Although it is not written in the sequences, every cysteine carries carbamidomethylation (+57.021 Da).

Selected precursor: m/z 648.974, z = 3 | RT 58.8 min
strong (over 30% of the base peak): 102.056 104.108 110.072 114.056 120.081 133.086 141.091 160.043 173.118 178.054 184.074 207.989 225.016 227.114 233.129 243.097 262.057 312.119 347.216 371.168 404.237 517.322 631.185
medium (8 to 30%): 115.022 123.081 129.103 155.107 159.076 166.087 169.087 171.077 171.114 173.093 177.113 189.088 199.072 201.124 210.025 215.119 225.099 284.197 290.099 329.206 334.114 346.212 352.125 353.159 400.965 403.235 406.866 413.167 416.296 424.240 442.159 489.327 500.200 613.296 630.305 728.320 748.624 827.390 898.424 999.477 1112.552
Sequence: (+42.01)-AESTSSDILTAVDELHSAG
Conf.: 0.99
Molecular formula: C80H129N21O35 | Share of listed intensity explained: 28% | Cleavages seen: 9 of 18 | Stretches of unproven order: S3-I8, E14-L15, H16-G19
Assignments: y4 = 371.168, y6 = 613.296, y7 = 728.320, y8 = 827.390, y9 = 898.424, y10 = 999.477, y11 = 1112.552, b1 = 114.056, b2 = 243.097, y4-H2O = 353.159, b3-H2O = 312.119, b4-H2O = 413.167, b5-H2O = 500.200, internal SSD = 290.099, immonium E = 102.056, immonium H = 110.072

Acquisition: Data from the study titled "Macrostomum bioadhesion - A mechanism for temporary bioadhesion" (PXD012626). Source species: Macrostomum lignano. Conditions of this sample: strain: DV1; material: tail tissue; extract: deglycosylated. Proteolysis: Lys-N. Mass spectrometer Q Exactive, fragmentation HCD.